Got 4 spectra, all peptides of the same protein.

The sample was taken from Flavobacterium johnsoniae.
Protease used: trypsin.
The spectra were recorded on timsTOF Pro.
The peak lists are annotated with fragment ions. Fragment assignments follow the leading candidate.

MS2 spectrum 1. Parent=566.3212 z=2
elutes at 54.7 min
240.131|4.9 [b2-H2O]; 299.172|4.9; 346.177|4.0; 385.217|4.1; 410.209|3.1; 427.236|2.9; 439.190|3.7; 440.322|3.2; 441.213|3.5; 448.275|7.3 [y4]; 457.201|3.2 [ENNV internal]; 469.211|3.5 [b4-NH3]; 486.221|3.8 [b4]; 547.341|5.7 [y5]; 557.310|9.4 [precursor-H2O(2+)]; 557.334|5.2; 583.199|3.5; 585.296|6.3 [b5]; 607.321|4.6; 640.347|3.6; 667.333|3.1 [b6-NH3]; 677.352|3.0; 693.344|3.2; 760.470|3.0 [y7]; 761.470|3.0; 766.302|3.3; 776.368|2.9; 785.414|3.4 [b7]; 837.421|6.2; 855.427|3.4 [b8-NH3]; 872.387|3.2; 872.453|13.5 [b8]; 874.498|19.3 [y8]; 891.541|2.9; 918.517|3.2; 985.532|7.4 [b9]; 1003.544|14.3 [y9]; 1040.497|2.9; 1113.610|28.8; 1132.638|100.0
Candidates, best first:
  KENNVVTSLK [secure]

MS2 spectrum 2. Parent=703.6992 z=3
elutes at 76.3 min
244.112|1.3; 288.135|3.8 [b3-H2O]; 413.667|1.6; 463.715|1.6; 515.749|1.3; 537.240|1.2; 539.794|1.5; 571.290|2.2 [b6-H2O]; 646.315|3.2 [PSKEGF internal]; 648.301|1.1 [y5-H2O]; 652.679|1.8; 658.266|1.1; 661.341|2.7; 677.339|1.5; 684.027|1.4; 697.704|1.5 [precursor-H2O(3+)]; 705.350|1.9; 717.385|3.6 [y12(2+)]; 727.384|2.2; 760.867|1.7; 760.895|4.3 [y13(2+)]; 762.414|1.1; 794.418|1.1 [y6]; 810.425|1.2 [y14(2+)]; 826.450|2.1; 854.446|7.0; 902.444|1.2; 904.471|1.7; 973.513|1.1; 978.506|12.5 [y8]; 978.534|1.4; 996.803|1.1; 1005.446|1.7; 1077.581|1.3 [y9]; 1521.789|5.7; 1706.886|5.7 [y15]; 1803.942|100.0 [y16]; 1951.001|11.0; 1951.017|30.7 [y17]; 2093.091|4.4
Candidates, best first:
  GTFPSVSLGWVPSKEGFWK [secure]

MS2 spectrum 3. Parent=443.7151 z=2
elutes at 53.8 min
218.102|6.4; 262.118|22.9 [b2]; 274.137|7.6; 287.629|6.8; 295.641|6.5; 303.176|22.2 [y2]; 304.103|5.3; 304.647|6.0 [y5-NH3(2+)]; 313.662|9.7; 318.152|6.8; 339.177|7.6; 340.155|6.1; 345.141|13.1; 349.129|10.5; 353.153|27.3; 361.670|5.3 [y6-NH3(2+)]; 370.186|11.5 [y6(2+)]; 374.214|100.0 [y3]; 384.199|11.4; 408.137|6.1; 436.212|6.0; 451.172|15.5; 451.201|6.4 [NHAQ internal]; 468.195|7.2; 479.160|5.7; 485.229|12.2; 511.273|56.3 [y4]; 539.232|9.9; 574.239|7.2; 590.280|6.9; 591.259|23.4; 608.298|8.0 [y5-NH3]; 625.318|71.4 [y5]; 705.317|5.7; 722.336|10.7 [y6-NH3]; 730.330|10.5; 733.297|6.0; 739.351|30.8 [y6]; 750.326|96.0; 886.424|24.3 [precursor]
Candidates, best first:
  FNNHAQR [secure]

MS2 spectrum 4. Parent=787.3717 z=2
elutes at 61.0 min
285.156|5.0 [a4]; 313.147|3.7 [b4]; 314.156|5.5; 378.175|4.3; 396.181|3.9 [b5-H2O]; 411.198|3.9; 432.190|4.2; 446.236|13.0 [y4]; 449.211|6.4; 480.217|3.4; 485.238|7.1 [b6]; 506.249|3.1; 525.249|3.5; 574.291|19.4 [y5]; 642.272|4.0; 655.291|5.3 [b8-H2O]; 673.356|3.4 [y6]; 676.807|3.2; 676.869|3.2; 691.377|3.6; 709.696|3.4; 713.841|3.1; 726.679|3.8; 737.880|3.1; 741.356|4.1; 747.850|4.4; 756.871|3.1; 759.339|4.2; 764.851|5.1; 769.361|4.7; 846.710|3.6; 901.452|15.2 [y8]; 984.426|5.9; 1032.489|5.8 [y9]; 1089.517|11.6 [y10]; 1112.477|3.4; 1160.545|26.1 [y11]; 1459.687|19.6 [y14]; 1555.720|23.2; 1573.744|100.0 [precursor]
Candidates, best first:
  GGPTTAGMNNVQGVDR [secure]

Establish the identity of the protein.
TonB-linked outer membrane protein, SusC/RagA family (SAMN05444388_101374, A0A1M5GE35).

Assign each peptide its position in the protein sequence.
FNNHAQR (300-306), GTFPSVSLGWVPSKEGFWK (625-643), KENNVVTSLK (643-652), GGPTTAGMNNVQGVDR (1017-1032).

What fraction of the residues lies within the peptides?
5%, that is 51 of 1049 residues.